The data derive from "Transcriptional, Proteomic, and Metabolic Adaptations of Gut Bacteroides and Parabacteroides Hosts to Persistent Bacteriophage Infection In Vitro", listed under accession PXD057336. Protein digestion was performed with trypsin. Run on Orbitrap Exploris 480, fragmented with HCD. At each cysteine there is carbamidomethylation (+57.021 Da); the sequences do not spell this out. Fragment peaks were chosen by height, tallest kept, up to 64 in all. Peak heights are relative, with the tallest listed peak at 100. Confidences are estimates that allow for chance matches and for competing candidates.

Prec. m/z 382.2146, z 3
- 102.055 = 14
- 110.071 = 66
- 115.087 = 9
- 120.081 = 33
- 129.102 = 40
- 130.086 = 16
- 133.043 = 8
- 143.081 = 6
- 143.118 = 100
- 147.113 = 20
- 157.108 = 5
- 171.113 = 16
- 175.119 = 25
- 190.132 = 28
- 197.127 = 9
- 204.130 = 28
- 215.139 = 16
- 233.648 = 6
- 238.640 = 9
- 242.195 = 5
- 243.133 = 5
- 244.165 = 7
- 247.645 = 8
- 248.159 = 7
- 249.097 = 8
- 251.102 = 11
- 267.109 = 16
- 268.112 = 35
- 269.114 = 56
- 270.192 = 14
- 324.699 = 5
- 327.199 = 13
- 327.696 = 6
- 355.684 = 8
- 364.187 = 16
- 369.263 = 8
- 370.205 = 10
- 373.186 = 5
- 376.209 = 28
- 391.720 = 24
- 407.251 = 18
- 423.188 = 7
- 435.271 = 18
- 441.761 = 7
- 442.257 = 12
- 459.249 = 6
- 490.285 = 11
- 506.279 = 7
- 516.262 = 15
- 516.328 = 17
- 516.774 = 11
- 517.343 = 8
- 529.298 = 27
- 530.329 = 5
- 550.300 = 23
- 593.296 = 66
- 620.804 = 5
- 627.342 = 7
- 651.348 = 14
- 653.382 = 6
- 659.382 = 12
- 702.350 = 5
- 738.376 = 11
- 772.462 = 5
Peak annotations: y1 175.119; y3 435.271; y4 550.300; y5 651.348; y6 738.376; b2 270.192; b3 407.251; b3²⁺ 204.130; b4²⁺ 247.645; b6²⁺ 355.684; y1-H2O 157.108; b4-H2O²⁺ 238.640; a2 242.195; prec-H2O³⁺ 376.209; Imm-H 110.071; Imm-F 120.081
Sequence: RLHSTDFIR (confidence 90%)
PTMs: none | Elemental formula: C50H81N17O14 | Precursor error: +6.2 ppm | Bonds covered: 6 of 8 | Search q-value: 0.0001
Probably mixed in: RIVFHEITK [z=3] - y1 147.113; y2 248.159; b3 369.263; y4 490.285; b4 516.328; y5 627.342